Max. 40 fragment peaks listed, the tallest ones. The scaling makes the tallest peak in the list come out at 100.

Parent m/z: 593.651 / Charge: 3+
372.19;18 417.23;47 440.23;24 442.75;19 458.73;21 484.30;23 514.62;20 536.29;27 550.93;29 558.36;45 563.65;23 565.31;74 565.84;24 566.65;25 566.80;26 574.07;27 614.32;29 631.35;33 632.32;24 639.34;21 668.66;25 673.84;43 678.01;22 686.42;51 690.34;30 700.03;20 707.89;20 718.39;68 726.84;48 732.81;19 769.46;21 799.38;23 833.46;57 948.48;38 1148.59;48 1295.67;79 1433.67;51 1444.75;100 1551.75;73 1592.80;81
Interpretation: NKQIFSLDM(+15.99)GALVAGAK (confidence 90%)
Modified residues: oxidation on M9
Chemical formula: C78H131N21O24S
Calculated monoisotopic mass: 1777.9397 Da
Matched intensity: 36%
Bond coverage: 7 of 16
Neutral mass: 1777.931 Da
Order not shown by the fragments: N1-I4, G10-A11, L12-K17
Ion assignments:
m/z 417.23: y9^2
m/z 558.36: y6
m/z 614.32: b5-NH3
m/z 631.35: b5
m/z 639.34: y13-H2O^2
m/z 686.42: y8
m/z 718.39: b6
m/z 769.46: y9-CH4SO
m/z 833.46: y9
m/z 948.48: y10
m/z 1148.59: y12
m/z 1295.67: y13

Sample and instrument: Digestion: trypsin. The instrument was timsTOF Pro.